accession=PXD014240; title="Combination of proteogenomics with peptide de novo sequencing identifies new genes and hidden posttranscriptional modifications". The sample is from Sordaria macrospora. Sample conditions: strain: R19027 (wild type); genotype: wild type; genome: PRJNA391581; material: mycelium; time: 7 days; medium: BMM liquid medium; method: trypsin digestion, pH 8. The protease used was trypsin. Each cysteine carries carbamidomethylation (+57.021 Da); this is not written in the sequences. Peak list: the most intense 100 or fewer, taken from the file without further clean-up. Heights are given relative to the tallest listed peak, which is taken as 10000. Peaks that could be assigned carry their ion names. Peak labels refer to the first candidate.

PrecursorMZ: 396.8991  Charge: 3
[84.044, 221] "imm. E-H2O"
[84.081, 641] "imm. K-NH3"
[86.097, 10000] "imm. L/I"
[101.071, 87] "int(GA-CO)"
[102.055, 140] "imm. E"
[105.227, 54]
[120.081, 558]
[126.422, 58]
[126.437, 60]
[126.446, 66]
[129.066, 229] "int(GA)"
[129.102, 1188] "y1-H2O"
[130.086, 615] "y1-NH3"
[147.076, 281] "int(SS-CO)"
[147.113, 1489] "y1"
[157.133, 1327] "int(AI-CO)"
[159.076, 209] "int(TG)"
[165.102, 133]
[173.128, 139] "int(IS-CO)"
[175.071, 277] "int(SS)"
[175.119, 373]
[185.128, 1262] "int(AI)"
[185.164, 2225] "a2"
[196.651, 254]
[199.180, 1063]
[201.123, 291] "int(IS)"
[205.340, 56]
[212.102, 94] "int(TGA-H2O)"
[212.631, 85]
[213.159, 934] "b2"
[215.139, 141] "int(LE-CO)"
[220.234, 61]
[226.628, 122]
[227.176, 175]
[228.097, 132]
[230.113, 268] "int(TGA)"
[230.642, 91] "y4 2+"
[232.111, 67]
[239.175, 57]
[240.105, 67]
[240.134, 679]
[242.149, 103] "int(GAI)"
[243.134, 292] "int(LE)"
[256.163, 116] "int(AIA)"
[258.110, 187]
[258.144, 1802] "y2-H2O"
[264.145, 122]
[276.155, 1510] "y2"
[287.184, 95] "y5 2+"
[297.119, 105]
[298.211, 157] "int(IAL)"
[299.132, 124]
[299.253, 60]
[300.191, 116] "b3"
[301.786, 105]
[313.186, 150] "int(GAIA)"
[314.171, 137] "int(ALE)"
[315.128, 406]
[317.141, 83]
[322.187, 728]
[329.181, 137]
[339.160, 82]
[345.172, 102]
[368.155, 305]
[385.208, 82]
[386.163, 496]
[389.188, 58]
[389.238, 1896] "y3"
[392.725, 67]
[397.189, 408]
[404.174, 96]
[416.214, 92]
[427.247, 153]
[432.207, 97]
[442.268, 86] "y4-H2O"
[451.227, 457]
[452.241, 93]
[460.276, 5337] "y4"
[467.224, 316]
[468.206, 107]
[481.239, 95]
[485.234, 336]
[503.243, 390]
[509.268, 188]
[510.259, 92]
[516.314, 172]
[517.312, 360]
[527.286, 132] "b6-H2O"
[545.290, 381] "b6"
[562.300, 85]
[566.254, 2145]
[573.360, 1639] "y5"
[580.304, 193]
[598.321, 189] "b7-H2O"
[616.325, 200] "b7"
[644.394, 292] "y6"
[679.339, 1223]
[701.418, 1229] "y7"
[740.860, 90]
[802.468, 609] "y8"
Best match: VISSTGAIALEK
Est. probability: 99%
PTMs: none
Calculated mass: 1187.6762 Da
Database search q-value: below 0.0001
Protein's organism: Sordaria macrospora
Observed mass: 1187.675 Da
Order taken from the database: V1-I2